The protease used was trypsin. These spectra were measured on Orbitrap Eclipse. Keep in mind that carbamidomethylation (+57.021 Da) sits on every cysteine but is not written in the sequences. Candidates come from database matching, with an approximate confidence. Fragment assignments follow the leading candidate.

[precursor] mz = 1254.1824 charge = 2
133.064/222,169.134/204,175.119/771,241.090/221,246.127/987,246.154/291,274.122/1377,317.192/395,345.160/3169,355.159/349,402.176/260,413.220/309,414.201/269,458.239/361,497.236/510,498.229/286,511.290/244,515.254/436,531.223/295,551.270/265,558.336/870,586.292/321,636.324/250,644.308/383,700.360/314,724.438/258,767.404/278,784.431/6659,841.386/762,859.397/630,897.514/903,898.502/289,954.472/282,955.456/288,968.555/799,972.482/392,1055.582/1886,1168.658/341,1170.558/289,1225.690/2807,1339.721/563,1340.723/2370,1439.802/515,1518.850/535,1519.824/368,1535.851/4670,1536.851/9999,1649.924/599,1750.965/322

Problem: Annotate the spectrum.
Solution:
175.119  y1
246.154  y2
317.192  y3
558.336  y5
784.431  y7
897.514  y8
968.555  y9
1055.582  y10
1168.658  y11
1225.690  y12
1339.721  y13
1535.851  y15
274.122  b2
345.160  b3
458.239  b4
644.308  b6
859.397  b8
972.482  b9
767.404  y7-NH3
841.386  b8-H2O
954.472  b9-H2O
955.456  b9-NH3
246.127  a2
355.159  int. PEQ
414.201  int. LGEN

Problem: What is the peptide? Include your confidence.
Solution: CLALGENTLPVNGISAIPEQLAAR
Match probability: 90%

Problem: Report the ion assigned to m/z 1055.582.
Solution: m/z 1055.582: y10, the last 10 residues (SAIPEQLAAR), charge 1+.